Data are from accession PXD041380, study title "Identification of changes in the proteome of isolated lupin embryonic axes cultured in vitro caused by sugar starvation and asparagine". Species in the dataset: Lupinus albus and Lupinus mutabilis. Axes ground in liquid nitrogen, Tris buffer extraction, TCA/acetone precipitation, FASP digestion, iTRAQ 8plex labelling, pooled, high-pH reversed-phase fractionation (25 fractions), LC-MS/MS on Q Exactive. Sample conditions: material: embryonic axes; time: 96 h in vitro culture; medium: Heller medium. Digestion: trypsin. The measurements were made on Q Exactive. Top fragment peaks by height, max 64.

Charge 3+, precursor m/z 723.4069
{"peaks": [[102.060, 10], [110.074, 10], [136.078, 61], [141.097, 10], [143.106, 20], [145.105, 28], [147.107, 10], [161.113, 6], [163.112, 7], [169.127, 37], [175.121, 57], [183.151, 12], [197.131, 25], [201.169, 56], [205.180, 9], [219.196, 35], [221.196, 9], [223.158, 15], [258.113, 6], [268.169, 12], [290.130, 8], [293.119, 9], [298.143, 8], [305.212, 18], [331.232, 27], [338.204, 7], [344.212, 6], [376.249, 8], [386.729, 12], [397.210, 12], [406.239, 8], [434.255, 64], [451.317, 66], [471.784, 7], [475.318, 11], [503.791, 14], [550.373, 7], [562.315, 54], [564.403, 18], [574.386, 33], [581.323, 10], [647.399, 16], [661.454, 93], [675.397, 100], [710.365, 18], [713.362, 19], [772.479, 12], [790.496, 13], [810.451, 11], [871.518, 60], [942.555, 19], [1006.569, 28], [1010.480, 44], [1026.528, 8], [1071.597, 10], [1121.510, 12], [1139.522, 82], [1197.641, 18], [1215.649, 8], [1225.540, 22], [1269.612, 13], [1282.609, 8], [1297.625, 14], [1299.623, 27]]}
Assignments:
451.317: y1 +K(+304.21)
564.403: y2 +L
661.454: y3 +P
331.232: y3^2+
790.496: y4 +E
434.255: b1 +(+304.21)-E
562.315: b2 +Q
675.397: b3 +I
871.518: b5 +PV
942.555: b6 +A
1071.597: b7 +E
1215.649: b9 +GS
772.479: y4-H2O
1197.641: b9-H2O
647.399: a3
397.210: internal-PVAE
136.078: imm. Y
305.212: tag ion
Proposed sequence: (+304.21)-EQIPVAEGSYEPLK(+304.21) (prob. 99%)
PTMs: an iTRAQ 8-plex tag on the N-terminus and an iTRAQ 8-plex tag on K14; Precursor error: +0.1 ppm; Observed mass: 2167.199 Da; Stretches of unproven order: P4-V5, G8-S9